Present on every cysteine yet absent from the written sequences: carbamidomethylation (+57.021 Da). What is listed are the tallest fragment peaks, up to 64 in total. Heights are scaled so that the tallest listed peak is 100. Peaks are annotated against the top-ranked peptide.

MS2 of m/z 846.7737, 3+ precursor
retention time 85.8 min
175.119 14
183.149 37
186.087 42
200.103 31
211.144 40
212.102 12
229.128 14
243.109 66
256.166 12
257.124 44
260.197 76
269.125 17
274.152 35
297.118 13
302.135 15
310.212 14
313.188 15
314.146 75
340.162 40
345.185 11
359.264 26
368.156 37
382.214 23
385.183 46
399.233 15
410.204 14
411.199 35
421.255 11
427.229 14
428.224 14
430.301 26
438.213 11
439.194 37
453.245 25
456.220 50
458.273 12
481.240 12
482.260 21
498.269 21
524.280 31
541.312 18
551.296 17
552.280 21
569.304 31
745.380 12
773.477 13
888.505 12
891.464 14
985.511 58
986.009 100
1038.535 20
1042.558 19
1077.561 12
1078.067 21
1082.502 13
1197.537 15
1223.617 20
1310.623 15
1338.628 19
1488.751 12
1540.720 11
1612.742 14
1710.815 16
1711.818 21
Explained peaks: 260.197: y2+ +LK; 359.264: y3+ +V; 430.301: y4+ +A; 773.477: y7+ +ITE; 888.505: y8+ +D; 1488.751: y13+; 985.511: y18++; 1077.561: y20++ +AL; 200.103: b3+ +AAG; 257.124: b4+ +G; 385.183: b5+ +Q; 456.220: b6+ +A; 569.304: b7+ +L; 368.156: b5-NH3+; 438.213: b6-H2O+; 439.194: b6-NH3+; 551.296: b7-H2O+; 552.280: b7-NH3+; 229.128: a4+; 428.224: a6+; 541.312: a7+; 186.087: internal AGG; 243.109: internal GGQ; 302.135: internal TEA; 310.212: internal PIV; 313.188: internal QAL; 314.146: internal AGGQ; 482.260: internal PIVGD; 986.009: y18++ M+1; 1078.067: y20++ M+1
Putative peptide: AAGGQALPIVGDVRDDDDITEAVLK
Confidence: fairly high
Formula: C108H180N30O40
Precursor error: +0.8 ppm
Matched intensity: 60%
Cleavages seen: 11 of 24
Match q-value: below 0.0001

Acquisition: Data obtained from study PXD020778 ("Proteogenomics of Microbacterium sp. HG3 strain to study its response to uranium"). Species: Microbacterium sp. The study examines the proteome of Microbacterium sp. HG3 exposed to 10 µM uranyl nitrate compared with unexposed control cultures. Samples were taken 30 min, 4 h and 24 h after exposure, and spectra were searched against a protein database derived from the strain's complete genome. Recorded for this sample: strain: HG3. Peptides were generated by digestion with trypsin. Mass spectrometer used: Q Exactive HF.